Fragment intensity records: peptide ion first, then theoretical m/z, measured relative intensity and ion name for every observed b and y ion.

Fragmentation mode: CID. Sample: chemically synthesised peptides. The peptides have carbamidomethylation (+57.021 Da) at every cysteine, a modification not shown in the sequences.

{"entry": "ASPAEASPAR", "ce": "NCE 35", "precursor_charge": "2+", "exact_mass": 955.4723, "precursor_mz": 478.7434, "mz_array": [327.166, 343.209, 399.709, 430.241, 443.225, 456.209, 501.278, 527.246, 614.278, 630.321, 701.358, 798.410], "intensity_array": [2, 4, 100, 6, 3, 4, 6, 4, 3, 5, 2, 2], "label": ["b4", "y3", "y8²⁺", "y4", "y9²⁺", "b5", "y5", "b6", "b7", "y6", "y7", "y8"]}

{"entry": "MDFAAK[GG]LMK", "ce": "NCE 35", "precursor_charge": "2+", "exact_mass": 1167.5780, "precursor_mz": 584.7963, "mz_array": [247.075, 278.153, 352.710, 388.228, 389.681, 391.237, 394.143, 446.223, 461.763, 465.180, 511.744, 519.276, 536.217, 633.375, 704.412, 775.449, 778.355, 891.439, 922.518, 1022.480, 1037.545], "intensity_array": [37, 26, 1, 2, 3, 34, 45, 4, 92, 23, 3, 24, 26, 64, 100, 75, 28, 33, 77, 54, 23], "label": ["b2", "y2", "y5²⁺", "y6²⁺", "b6²⁺", "y3", "b3", "b7²⁺", "y7²⁺", "b4", "b8²⁺", "y8²⁺", "b5", "y4", "y5", "y6", "b6", "b7", "y7", "b8", "y8"]}

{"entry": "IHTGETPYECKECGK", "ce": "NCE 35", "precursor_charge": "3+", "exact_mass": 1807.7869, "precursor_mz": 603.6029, "mz_array": [251.150, 352.198, 364.165, 391.170, 493.208, 537.223, 538.262, 585.750, 594.753, 621.302, 636.273, 700.795, 723.322, 729.305, 779.829, 781.333, 831.848, 848.359, 910.376, 1028.468, 1170.492], "intensity_array": [21, 2, 2, 6, 2, 2, 2, 12, 29, 3, 10, 2, 1, 28, 100, 5, 3, 2, 2, 1, 2], "label": ["b2", "b3", "y3", "y6²⁺", "y4", "y8²⁺", "b5", "y9²⁺", "b10²⁺", "y5", "y10²⁺", "y11²⁺", "b12²⁺", "y12²⁺", "y13²⁺", "y6", "b14²⁺", "y14²⁺", "y7", "b9", "y9"]}

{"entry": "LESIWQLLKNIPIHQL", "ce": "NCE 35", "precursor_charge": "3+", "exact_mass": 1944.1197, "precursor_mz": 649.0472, "mz_array": [243.134, 260.160, 304.182, 330.166, 397.219, 443.250, 481.793, 510.303, 538.335, 556.329, 607.356, 613.351, 629.329, 669.893, 718.419, 720.440, 751.946, 757.388, 808.488, 834.483, 843.490, 852.004, 870.472, 907.520, 916.525, 962.578, 983.556, 1111.651, 1225.694, 1338.778], "intensity_array": [6, 1, 5, 1, 3, 1, 4, 2, 1, 9, 100, 29, 2, 20, 2, 2, 6, 1, 6, 10, 13, 60, 2, 6, 4, 1, 9, 5, 6, 2], "label": ["b2", "y2", "y5²⁺", "b3", "y3", "b4", "y8²⁺", "y4", "y9²⁺", "b9²⁺", "y5", "b10²⁺", "b5", "b11²⁺", "b12²⁺", "y6", "y12²⁺", "b6", "y13²⁺", "y7", "b14²⁺", "y14²⁺", "b7", "b15²⁺", "y15²⁺", "y8", "b8", "b9", "b10", "b11"]}

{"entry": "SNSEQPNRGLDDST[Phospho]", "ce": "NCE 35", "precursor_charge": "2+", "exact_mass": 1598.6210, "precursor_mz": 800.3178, "mz_array": [287.064, 289.114, 402.091, 418.157, 422.166, 457.210, 479.187, 485.720, 517.118, 527.714, 542.263, 546.215, 591.743, 599.776, 630.202, 643.268, 656.264, 657.289, 687.223, 699.780, 700.805, 756.802, 757.311, 843.324, 913.412, 957.367, 970.434, 1054.420, 1083.518, 1182.479, 1198.545, 1311.521, 1313.572, 1398.553], "intensity_array": [10, 2, 9, 7, 2, 1, 3, 6, 15, 2, 4, 25, 5, 5, 9, 4, 6, 23, 14, 20, 38, 15, 11, 10, 15, 9, 4, 100, 35, 2, 23, 1, 20, 3], "label": ["y2", "b3", "y3", "b4", "y7²⁺", "b8²⁺", "y8²⁺", "b9²⁺", "y4", "y9²⁺", "b10²⁺", "b5", "y10²⁺", "b11²⁺", "y5", "b6", "y11²⁺", "b12²⁺", "y6", "y12²⁺", "b13²⁺", "y13²⁺", "b7", "y7", "b8", "y8", "b9", "y9", "b10", "y10", "b11", "y11", "b12", "y12"]}

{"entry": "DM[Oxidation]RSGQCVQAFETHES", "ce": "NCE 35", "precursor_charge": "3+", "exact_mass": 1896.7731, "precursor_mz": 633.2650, "mz_array": [235.092, 346.145, 372.151, 375.159, 410.677, 419.171, 426.160, 473.199, 474.707, 475.695, 506.203, 524.241, 539.724, 563.224, 575.242, 602.242, 604.256, 648.777, 668.285, 691.283, 696.796, 713.298, 740.312, 749.310, 763.822, 818.363, 820.347, 832.351, 851.313, 896.872, 948.406, 950.382, 1047.474], "intensity_array": [3, 4, 9, 4, 3, 4, 14, 19, 6, 73, 4, 10, 53, 9, 100, 34, 34, 19, 6, 11, 6, 36, 7, 64, 21, 11, 70, 23, 9, 19, 49, 19, 4], "label": ["y2", "b6²⁺", "y3", "y6²⁺", "y7²⁺", "b3", "b7²⁺", "y4", "y8²⁺", "b8²⁺", "b4", "y9²⁺", "b9²⁺", "b5", "b10²⁺", "y5", "y10²⁺", "b11²⁺", "y11²⁺", "b6", "y12²⁺", "b12²⁺", "y13²⁺", "y6", "b13²⁺", "y14²⁺", "y7", "b14²⁺", "b7", "b15²⁺", "y8", "b8", "y9"]}

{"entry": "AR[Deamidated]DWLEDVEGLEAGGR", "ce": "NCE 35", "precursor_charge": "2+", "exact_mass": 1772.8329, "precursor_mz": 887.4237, "mz_array": [289.162, 344.156, 360.199, 489.242, 493.733, 530.236, 558.254, 566.267, 602.326, 622.810, 643.320, 659.347, 707.828, 715.849, 743.346, 772.362, 773.363, 788.390, 800.368, 851.905, 986.458, 1002.485, 1115.500, 1131.528, 1172.522, 1244.612, 1285.606, 1414.649, 1430.691, 1485.686, 1542.707, 1545.718, 1599.729], "intensity_array": [4, 16, 27, 92, 2, 18, 1, 6, 13, 4, 22, 100, 2, 4, 16, 14, 11, 80, 2, 13, 25, 52, 40, 82, 9, 48, 36, 12, 13, 22, 6, 33, 19], "label": ["y3", "b3", "y4", "y5", "b8²⁺", "b4", "b9²⁺", "y11²⁺", "y6", "y12²⁺", "b5", "y7", "b12²⁺", "y13²⁺", "b13²⁺", "b6", "y14²⁺", "y8", "b15²⁺", "y15²⁺", "b8", "y10", "b9", "y11", "b10", "y12", "b11", "b12", "y13", "b13", "b14", "y14", "b15"]}

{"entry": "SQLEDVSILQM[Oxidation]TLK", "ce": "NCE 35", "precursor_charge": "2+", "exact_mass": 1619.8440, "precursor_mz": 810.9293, "mz_array": [260.197, 329.182, 361.245, 458.225, 508.280, 573.251, 636.339, 646.842, 672.320, 703.384, 749.423, 759.352, 767.413, 862.507, 872.436, 949.539, 985.520, 1048.607, 1113.579, 1163.634, 1260.614, 1292.677, 1361.662, 1405.761, 1474.746], "intensity_array": [1, 5, 5, 6, 18, 9, 42, 1, 29, 10, 72, 12, 7, 25, 14, 100, 18, 17, 9, 26, 6, 17, 4, 14, 7], "label": ["y2", "b3", "y3", "b4", "y4", "b5", "y5", "y11²⁺", "b6", "y12²⁺", "y6", "b7", "y13²⁺", "y7", "b8", "y8", "b9", "y9", "b10", "y10", "b11", "y11", "b12", "y12", "b13"]}

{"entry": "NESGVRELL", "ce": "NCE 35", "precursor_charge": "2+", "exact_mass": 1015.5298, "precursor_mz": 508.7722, "mz_array": [244.093, 245.186, 331.125, 374.229, 386.683, 388.146, 443.225, 451.751, 487.215, 530.330, 629.398, 643.316, 686.420, 772.358, 773.452, 885.442], "intensity_array": [39, 8, 7, 2, 8, 3, 75, 5, 10, 23, 7, 7, 30, 13, 100, 19], "label": ["b2", "y2", "b3", "y3", "b7²⁺", "b4", "b8²⁺", "y8²⁺", "b5", "y4", "y5", "b6", "y6", "b7", "y7", "b8"]}

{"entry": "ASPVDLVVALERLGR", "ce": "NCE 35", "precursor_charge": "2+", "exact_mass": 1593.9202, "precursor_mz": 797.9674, "mz_array": [345.224, 355.198, 407.748, 457.283, 470.225, 501.326, 506.817, 563.359, 583.309, 620.872, 630.368, 682.377, 710.912, 718.933, 743.452, 762.449, 781.445, 814.489, 852.483, 913.558, 965.567, 1012.626, 1094.609, 1125.710, 1240.737, 1250.710, 1363.794, 1420.816], "intensity_array": [9, 2, 1, 3, 2, 13, 4, 100, 5, 7, 3, 5, 3, 39, 6, 6, 3, 8, 2, 12, 2, 6, 2, 2, 4, 4, 2, 8], "label": ["y3", "b4", "y7²⁺", "y8²⁺", "b5", "y4", "y9²⁺", "y10²⁺", "b6", "y11²⁺", "y5", "b7", "b14²⁺", "y13²⁺", "y6", "y14²⁺", "b8", "y7", "b9", "y8", "b10", "y9", "b11", "y10", "y11", "b12", "b13", "b14"]}

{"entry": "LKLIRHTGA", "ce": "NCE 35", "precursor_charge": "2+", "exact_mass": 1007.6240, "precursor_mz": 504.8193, "mz_array": [234.681, 242.186, 248.124, 355.270, 381.261, 384.230, 385.183, 431.785, 448.277, 460.295, 468.354, 541.284, 624.456, 654.368, 761.514, 767.452, 862.562], "intensity_array": [2, 19, 3, 13, 9, 11, 4, 38, 32, 39, 19, 22, 10, 38, 18, 100, 1], "label": ["b4²⁺", "b2", "y3", "b3", "b6²⁺", "y7²⁺", "y4", "b7²⁺", "y8²⁺", "b8²⁺", "b4", "y5", "b5", "y6", "b6", "y7", "b7"]}